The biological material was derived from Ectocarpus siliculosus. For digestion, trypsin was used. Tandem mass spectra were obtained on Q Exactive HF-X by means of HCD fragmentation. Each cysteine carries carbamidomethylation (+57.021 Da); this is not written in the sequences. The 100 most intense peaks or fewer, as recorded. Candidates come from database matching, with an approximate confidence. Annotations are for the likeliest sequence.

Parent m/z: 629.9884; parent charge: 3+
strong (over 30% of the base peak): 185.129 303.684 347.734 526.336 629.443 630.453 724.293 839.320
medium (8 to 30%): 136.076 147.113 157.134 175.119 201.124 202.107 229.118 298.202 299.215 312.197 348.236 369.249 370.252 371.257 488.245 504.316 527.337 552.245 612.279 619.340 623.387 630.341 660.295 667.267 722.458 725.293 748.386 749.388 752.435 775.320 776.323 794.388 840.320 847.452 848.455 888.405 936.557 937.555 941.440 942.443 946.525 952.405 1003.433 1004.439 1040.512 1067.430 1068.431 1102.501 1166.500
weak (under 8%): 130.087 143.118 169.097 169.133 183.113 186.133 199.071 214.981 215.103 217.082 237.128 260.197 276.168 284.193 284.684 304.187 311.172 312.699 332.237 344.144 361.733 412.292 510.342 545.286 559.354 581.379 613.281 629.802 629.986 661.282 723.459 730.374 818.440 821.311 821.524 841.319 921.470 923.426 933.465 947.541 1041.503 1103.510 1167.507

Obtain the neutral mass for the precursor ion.
That works out to 1886.943 Da: (m/z − 1.00728) × 3.

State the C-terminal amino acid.
Arginine (R).

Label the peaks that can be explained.
a2+ 157.134, y1+ 175.119, b2+ 185.129, b2+ isotope 186.133, y2+ 276.168, b6-NH3++ 303.684, b6-NH3++ isotope 304.187, int. NPV 311.172, b6++ 312.197, b6++ isotope 312.699, int. DLD 344.144, b7++ 361.733, b4+ 412.292, y4-CH4SO+ 488.245, b5+ 526.336, b5+ isotope 527.337, y4+ 552.245, b6+ 623.387, parent+++ 629.986, y6-CH4SO+ 660.295, y5+ 667.267, b7+ 722.458, b7+ isotope 723.459, y6+ 724.293, y6+ isotope 725.293, y7-CH4SO+ 775.320, y7-CH4SO+ isotope 776.323, y7-H2O+ 821.311, b8+ 821.524, y7+ 839.320, y7+ isotope 840.320, y7+ 2nd isotope 841.319, y8-CH4SO+ 888.405, b9+ 936.557, b9+ isotope 937.555, y8+ 952.405, y9-CH4SO+ 1003.433, y9-CH4SO+ isotope 1004.439, y9+ 1067.430, y9+ isotope 1068.431, y10-CH4SO+ 1102.501, y10-CH4SO+ isotope 1103.510, y10+ 1166.500, y10+ isotope 1167.507

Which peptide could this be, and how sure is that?
IAVKNPVVDLDGDEM(ox)TR - near certain, 99%